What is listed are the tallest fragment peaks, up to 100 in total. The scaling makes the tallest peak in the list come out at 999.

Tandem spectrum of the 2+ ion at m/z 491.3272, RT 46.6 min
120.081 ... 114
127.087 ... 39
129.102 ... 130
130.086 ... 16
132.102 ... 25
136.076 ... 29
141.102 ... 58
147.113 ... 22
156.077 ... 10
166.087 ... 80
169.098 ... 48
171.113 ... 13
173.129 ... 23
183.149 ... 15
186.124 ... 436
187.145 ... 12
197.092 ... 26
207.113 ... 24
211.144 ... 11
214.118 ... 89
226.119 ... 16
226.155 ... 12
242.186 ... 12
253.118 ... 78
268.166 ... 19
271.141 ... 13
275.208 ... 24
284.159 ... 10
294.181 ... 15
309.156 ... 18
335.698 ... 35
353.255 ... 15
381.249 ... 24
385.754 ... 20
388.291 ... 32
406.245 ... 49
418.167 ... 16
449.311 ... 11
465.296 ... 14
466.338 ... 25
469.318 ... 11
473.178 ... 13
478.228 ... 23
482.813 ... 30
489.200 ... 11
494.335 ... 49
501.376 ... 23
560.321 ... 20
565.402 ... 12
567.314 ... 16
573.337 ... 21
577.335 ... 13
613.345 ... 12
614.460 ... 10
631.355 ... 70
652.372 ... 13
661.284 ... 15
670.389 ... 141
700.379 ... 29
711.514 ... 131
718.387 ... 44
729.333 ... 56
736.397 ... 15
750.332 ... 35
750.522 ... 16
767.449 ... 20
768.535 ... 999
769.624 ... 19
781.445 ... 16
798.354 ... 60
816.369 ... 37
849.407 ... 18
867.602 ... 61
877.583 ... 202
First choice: NVGPLIIKK (50%) / NVGPLILKK (50%)
Leucine and isoleucine cannot be told apart here.
Measured neutral mass: 980.640 Da
What each peak is (best match):
y1-H2O: 129.10
y1-NH3: 130.09
y1: 147.11
internal PL-CO: 183.15
a2: 186.12
b2-NH3: 197.09
internal PL: 211.14
b2: 214.12
internal IK: 242.19
internal GPL: 268.17
b3: 271.14
y2: 275.21
internal GPLI: 381.25
y3: 388.29
precursor-NH3^2+: 482.81
y4: 501.38
b6-NH3: 577.34
y5: 614.46
y6: 711.51
y7: 768.54
y8: 867.60

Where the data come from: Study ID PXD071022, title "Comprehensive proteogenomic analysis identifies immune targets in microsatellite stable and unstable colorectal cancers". The sample was taken from Homo sapiens. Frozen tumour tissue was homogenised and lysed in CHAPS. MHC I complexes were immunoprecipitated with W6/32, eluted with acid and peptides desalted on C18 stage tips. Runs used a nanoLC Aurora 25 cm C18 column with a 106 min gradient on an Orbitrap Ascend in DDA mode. Experimental condition: material: primary tumor tissue (colon); clinical group: colorectal adenocarcinoma; extract: HLA class I peptides (W6/32 immunoprecipitation). Prep note: protease digestion skipped. MS used: Orbitrap Ascend.